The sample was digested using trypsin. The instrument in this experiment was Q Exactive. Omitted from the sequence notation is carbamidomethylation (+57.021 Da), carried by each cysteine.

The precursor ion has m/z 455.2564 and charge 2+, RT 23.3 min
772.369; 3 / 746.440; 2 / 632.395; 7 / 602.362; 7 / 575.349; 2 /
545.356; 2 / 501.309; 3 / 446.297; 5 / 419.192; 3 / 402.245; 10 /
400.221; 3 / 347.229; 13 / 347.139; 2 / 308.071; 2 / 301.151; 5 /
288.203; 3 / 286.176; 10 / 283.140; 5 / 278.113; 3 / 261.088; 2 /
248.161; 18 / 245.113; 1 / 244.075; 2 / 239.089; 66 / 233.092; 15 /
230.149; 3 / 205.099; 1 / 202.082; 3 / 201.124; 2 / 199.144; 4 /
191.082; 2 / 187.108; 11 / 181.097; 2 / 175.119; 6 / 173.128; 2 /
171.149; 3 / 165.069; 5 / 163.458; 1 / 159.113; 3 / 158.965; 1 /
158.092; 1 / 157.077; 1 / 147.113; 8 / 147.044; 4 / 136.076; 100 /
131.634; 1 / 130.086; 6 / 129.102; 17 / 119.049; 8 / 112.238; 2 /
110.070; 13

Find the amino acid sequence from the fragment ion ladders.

For the precursor at m/z 455.2564 in charge state 2+, the neutral mass is 908.498 Da.

y ladder (C-terminus first), start = water + proton (19.018):
y1 147.113: +128.095 = K
y2 248.161: +101.048 = T
y3 347.229: +99.068 = V
y4 446.297: +99.068 = V
y ion 632.395: +186.098 = possibly W, or S + V (order not shown)
y ion 746.440: +114.045 = N
Delta (MH+ - last y): 163.07 = Y

Reading, N- to C-terminus: YN[gap 186.098]VVTK (unresolved stretches are given as masses).

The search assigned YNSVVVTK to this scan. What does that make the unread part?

SV weighs 186.100, for the gap of 186.098.
The peptide's calculated mass is 908.497 Da.

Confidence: near certain, 99%
Peak labels:
y(1)-18 129.102
y(1)-17 130.086
Y immonium 136.076
y(1) 147.113
SV-28 internal 159.113
VV-28 internal 171.149
VT-28 internal 173.128
SV internal 187.108
VV internal 199.144
VT internal 201.124
NS internal 202.082
y(2)-18 230.149
y(2) 248.161
b(2)-17 261.088
b(2) 278.113
NSV-18 internal 283.140
SVV internal 286.176
NSV internal 301.151
b(3)-18 347.139
y(3) 347.229
NSVV internal 400.221
y(4) 446.297
y(6) 632.395
y(7) 746.440